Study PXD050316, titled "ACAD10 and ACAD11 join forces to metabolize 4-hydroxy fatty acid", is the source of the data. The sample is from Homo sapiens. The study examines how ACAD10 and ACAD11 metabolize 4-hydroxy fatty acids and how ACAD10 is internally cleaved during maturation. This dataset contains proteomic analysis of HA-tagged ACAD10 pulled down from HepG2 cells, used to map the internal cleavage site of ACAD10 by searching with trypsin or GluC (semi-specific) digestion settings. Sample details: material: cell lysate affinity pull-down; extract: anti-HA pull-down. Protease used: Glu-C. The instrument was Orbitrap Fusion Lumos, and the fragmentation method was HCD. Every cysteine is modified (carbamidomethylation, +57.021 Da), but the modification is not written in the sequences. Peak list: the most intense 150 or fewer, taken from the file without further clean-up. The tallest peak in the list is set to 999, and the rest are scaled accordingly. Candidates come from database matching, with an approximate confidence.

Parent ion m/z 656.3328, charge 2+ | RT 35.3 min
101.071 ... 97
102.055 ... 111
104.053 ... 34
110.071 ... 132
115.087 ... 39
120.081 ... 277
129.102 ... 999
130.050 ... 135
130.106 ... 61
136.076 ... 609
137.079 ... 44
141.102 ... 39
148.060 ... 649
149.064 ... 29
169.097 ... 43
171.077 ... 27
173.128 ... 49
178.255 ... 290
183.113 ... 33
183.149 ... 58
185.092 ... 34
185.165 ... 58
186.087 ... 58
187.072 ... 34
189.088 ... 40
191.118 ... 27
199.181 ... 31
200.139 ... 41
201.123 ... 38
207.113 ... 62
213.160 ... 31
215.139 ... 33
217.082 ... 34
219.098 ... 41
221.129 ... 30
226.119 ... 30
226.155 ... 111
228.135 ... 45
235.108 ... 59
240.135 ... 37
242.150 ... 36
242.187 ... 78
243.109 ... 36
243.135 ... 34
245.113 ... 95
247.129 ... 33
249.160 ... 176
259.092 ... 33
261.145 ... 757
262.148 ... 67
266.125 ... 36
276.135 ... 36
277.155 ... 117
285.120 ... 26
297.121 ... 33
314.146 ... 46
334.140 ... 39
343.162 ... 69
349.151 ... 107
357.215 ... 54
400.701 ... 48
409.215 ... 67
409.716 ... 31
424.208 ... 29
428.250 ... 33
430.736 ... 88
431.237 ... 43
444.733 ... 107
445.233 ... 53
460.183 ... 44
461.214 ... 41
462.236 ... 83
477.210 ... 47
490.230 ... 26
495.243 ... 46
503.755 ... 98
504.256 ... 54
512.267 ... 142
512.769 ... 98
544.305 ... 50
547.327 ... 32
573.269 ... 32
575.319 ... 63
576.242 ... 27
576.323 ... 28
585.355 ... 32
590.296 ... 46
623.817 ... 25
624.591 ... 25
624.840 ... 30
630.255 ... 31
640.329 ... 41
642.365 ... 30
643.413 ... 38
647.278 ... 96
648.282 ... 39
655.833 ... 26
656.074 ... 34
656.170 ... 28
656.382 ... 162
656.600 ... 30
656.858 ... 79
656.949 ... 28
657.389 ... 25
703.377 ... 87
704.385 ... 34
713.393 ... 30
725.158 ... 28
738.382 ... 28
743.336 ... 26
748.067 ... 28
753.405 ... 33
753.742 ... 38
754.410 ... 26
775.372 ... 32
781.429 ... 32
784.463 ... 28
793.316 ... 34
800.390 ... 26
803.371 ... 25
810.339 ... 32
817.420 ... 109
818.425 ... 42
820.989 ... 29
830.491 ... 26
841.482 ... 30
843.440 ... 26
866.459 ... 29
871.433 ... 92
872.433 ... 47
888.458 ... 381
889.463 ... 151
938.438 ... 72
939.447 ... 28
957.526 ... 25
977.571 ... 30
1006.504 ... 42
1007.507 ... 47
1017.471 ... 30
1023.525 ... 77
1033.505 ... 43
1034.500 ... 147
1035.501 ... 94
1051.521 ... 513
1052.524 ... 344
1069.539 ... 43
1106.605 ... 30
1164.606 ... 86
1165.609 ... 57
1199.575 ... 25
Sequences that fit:
#1 LKDAFQNAYLE, 99%
PTMs: none | Formula: C60H90N14O19 | Monoisotopic mass: 1310.6507 Da | Error: +0.3 ppm | Share of listed intensity explained: 56% | Bond coverage: 9 of 10 | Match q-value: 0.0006 | Taxon: Homo sapiens | Neutral mass: 1310.651 Da
Matched peaks: 101.071 -> Q immonium, 102.055 -> E immonium, 120.081 -> F immonium, 130.050 -> y1-H2O, 136.076 -> Y immonium, 137.079 -> Y immonium iso1, 148.060 -> y1, 149.064 -> y1 iso1, 186.087 -> int NA, 187.072 -> int DA, 207.113 -> int AY-CO, 235.108 -> int AY, 242.187 -> b2, 243.109 -> int QN, 243.135 -> y2-H2O, 249.160 -> int YL-CO, 261.145 -> y2, 262.148 -> y2 iso1, 276.135 -> int FQ, 277.155 -> int YL, 314.146 -> int QNA, 334.140 -> int DAF, 349.151 -> int NAY, 357.215 -> b3, 400.701 -> b7-NH3²⁺, 409.215 -> b7²⁺, 409.716 -> b7²⁺ iso1, 424.208 -> y3, 428.250 -> b4, 444.733 -> b8²⁺, 445.233 -> b8²⁺ iso1, 461.214 -> int AFQN, 462.236 -> int KDAF, 477.210 -> int QNAY, 495.243 -> y4, 547.327 -> a5, 575.319 -> b5, 576.323 -> b5 iso1, 703.377 -> b6, 704.385 -> b6 iso1, 800.390 -> b7-NH3, 817.420 -> b7, 818.425 -> b7 iso1, 871.433 -> b8-NH3, 872.433 -> b8-NH3 iso1, 888.458 -> b8, 889.463 -> b8 iso1, 1023.525 -> a9, 1033.505 -> b9-H2O, 1034.500 -> b9-NH3, 1035.501 -> b9-NH3 iso1, 1051.521 -> b9, 1052.524 -> b9 iso1, 1164.606 -> b10, 1165.609 -> b10 iso1